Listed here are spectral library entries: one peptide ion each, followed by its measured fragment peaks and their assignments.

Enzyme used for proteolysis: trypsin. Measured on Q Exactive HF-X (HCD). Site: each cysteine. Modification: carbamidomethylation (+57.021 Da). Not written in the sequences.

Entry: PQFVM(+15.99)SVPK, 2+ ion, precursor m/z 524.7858
• (101.0729 4) immonium Q
• (104.0546 8) immonium M
• (115.0884 24)
• (120.0825 6) immonium F
• (129.1041 31) y1-H2O
• (130.0883 7) y1-NH3
• (136.0775 18)
• (143.1198 8)
• (147.1150 22) y1
• (157.1360 8)
• (171.1155 6)
• (175.1212 6)
• (197.1312 5) int. VP
• (198.0612 10)
• (198.1263 21) a2
• (199.1835 6)
• (201.1263 8)
• (217.1396 17)
• (226.1219 59) b2
• (226.1584 19) y2-H2O
• (244.1688 100) y2
• (245.1344 4)
• (249.1632 8)
• (260.1996 7)
• (265.1226 7)
• (277.1583 4)
• (352.1850 8)
• (354.1716 5)
• (373.1926 16) b3
• (394.1780 6)
• (444.2665 4)
• (463.2056 8)
• (467.2523 10) y8-H2O^2
• (472.2563 10)
• (484.2707 6)
• (492.7858 12) prec-CH4SO^2
• (507.2645 4)
• (513.3082 4) y5-CH4SO
• (516.2762 9) prec-NH3^2
• (552.2928 5)
• (562.2772 12)
• (577.3103 6) y5
• (590.3585 5)
• (612.3796 5) y6-CH4SO
• (619.2990 7) b5
• (639.3667 8)
• (640.3560 5)
• (655.2949 4)
• (661.2939 6)
• (676.3839 11) y6
• (684.3760 5)
• (688.3193 9) b6-H2O
• (703.3584 7)
• (706.3344 9) b6
• (726.3300 17)
• (759.4508 22) y7-CH4SO
• (769.4737 6)
• (774.3777 7)
• (787.3929 7) b7-H2O
• (805.4075 5) b7
• (823.4483 31) y7
• (887.5113 6) y8-CH4SO
• (934.4840 6) y8-NH3
• (951.5081 12) y8
Match probability: 99%